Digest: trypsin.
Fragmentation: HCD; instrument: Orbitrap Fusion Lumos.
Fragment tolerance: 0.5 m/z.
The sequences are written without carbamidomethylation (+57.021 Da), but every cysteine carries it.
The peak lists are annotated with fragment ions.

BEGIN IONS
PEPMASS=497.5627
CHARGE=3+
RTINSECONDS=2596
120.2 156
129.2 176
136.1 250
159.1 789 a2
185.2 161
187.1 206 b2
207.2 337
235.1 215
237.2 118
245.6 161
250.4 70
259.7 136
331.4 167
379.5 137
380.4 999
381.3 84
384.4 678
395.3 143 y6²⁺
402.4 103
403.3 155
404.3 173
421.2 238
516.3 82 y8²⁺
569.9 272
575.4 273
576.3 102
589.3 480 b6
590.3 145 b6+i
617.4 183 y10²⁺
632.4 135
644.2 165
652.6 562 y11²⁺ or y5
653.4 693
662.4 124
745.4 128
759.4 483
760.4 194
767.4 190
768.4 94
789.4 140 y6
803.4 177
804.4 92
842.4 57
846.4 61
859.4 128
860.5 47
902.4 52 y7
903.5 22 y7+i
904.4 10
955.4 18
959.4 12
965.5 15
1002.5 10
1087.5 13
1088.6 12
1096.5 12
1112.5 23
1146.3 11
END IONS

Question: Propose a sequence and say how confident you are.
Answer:
#1 SVASDELHSMMQR	0.99

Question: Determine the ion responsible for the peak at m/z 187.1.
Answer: That's b2 at m/z 187.1, in other words the first 2 residues (SV), charge 1+.

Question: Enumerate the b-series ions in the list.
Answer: b2 and b6.

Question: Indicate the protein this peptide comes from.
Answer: Lysosomal-trafficking regulator (Lyst, P97412), residues 2599 to 2611.